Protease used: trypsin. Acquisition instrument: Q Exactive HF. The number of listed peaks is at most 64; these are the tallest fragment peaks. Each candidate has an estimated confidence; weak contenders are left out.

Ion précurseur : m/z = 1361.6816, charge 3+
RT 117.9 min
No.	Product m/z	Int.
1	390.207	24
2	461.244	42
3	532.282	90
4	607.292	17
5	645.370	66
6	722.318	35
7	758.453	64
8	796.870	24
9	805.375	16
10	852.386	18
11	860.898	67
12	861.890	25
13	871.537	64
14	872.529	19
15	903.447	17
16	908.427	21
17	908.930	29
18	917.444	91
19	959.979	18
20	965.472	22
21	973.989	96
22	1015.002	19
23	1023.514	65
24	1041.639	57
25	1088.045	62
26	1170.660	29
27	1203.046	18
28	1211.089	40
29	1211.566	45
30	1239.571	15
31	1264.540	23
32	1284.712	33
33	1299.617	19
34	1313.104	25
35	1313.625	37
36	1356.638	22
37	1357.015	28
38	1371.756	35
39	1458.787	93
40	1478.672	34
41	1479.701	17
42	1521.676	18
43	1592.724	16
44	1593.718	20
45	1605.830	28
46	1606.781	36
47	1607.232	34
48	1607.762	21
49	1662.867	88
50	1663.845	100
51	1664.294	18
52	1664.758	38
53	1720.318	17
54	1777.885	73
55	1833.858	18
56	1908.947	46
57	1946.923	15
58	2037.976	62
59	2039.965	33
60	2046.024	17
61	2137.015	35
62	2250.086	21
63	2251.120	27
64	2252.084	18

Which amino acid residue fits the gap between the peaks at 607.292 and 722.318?
Between the peaks lies a gap of 115.026, matching aspartate (D), for which the residue mass is 115.027.

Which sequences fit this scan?
GAGLGGGHDEREQTLNQLLVEMDGFSSNEGIIIIAATNR
Assignment confidence: 99%
Next best: none in contention

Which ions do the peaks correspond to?
y3 390.21
y4 461.24
y5 532.28
b8 607.29
y6 645.37
b9 722.32
y7 758.45
b16++ 796.87
b17-NH3++ 852.39
b17++ 860.90
y8 871.54
b18-H2O++ 908.43
b18-NH3++ 908.93
b18++ 917.44
b19-NH3++ 965.47
b19++ 973.99
b20-NH3++ 1015.00
b20++ 1023.51
y10 1041.64
b21++ 1088.05
y11 1170.66
b23++ 1211.09
b24++ 1239.57
b13 1264.54
y12 1284.71
b25++ 1313.10
b26++ 1356.64
y13 1371.76
y14 1458.79
b15 1478.67
b29++ 1521.68
b16 1592.72
b16 13C 1593.72
y15 1605.83
b31++ 1606.78
y16 1662.87
y17 1777.89
b18 1833.86
y18 1908.95
b19 1946.92
y19 2037.98
b20 2046.02
y20 2137.02

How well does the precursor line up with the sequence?
The calculated m/z comes out at 1361.6782, for an error of +2.5 ppm.

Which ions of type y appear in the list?
y3, y4, y5, y6, y7, y8, y10, y11, y12, y13, y14, y15, y16, y17, y18, y19 and y20.

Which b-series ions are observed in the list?
b8, b9, b13, b15, b16, b17, b18, b19, b20, b21, b23, b24, b25, b26, b29 and b31.